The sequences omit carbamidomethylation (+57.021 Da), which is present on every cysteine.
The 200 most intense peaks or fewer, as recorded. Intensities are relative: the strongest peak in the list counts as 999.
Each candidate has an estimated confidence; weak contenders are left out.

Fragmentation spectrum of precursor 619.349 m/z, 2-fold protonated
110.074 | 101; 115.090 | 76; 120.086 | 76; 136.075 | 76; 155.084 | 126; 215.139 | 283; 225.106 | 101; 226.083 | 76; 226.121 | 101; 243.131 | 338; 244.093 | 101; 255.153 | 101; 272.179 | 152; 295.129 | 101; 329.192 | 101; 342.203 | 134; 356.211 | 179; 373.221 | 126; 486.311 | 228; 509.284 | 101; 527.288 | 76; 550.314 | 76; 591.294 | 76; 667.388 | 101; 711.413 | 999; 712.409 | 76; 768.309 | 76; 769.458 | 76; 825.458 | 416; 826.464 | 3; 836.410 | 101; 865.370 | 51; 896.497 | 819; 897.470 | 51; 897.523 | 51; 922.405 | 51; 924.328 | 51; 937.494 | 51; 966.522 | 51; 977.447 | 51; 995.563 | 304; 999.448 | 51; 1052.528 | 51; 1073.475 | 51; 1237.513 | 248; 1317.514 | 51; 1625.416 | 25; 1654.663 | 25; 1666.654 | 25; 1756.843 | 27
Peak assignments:
- 373.22: y3
- 486.31: y4
- 711.41: y6
- 356.21: y6^2
- 825.46: y7
- 896.50: y8
- 995.56: y9
- 243.13: b2
- 342.20: b3
- 527.29: b5
- 966.52: b9
- 215.14: a2
- 226.12: int. PQ
- 826.46: y7+i
Candidate peptides:
#1 ELVANPQLTPR (99%)
Modifications: none | Chemical formula: C54H92N16O17 | Calculated mass: 1236.6826 Da | Explained intensity: 59% | Cleavages seen: 7 of 10 | Residues whose order the peaks leave open: E1-L2, P6-Q7, P10-R11

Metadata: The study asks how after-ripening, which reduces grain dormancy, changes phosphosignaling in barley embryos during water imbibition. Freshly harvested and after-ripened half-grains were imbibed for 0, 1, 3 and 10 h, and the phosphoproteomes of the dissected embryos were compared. Recorded for this sample: organism: Hordeum vulgare; strain: Golden Promise; material: embryo; extract: phosphopeptide enrichment (HAMMOC, titania). Cleaved with trypsin. Spectra were acquired on TripleTOF 5600.